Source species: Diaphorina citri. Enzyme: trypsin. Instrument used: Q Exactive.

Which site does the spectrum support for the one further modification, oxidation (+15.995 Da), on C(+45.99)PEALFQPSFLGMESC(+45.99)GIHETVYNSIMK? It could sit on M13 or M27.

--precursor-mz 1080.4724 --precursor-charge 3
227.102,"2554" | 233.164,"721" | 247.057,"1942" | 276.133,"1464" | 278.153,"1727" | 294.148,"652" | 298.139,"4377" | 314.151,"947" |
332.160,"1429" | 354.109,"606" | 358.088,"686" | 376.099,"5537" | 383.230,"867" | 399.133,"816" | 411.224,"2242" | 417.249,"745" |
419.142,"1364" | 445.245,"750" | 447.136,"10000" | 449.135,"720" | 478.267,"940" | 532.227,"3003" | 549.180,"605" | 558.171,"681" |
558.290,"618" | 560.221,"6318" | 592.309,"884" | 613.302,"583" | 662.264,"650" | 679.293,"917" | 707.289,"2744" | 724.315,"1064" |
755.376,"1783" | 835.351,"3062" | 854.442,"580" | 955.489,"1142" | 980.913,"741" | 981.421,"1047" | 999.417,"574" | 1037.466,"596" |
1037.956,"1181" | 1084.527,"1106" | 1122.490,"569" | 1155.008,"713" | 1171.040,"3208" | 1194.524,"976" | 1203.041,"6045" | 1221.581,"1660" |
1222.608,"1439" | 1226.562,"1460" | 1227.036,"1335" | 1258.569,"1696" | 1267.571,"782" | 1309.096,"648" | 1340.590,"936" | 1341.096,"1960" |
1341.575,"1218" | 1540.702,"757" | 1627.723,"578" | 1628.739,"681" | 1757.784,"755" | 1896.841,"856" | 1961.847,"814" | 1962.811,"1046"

The peptide is C(+45.99)PEALFQPSFLGM(+15.99)ESC(+45.99)GIHETVYNSIMK, with the modification on M13. When tested against y(2) at 278.153, y(6) at 755.376 and y(10) at 1221.581, the placement at M13 holds and the placement at M27 does not.

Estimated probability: 99%
Peak identities:
y(2): 278.153
y(4): 478.267
y(5): 592.309
y(6): 755.376
y(7): 854.442
y(8): 955.489
y(9): 1084.527
y(10): 1221.581
y(13): 1540.702
y(14): 1627.723
y(17)^2: 980.913
y(18)^2: 1037.466
y(21)^2: 1203.041
y(23)^2: 1340.590
b(2): 247.057
b(3): 376.099
b(4): 447.136
b(5): 560.221
b(6): 707.289
b(7): 835.351
y(21)-CH4SO^2: 1171.040
y(21)-NH3^2: 1194.524
y(22)-NH3^2: 1258.569
b(3)-H2O: 358.088
a(4): 419.142
a(5): 532.227
a(6): 679.293
int PE: 227.102
int FQ: 276.133
int PEA: 298.139
int PSF-H2O: 314.151
int PSF: 332.160
int PEAL: 411.224
int PSFL: 445.245
int PEALF: 558.290
y(17)^2 iso1: 981.421
y(23)^2 iso1: 1341.096
y(14) iso1: 1628.739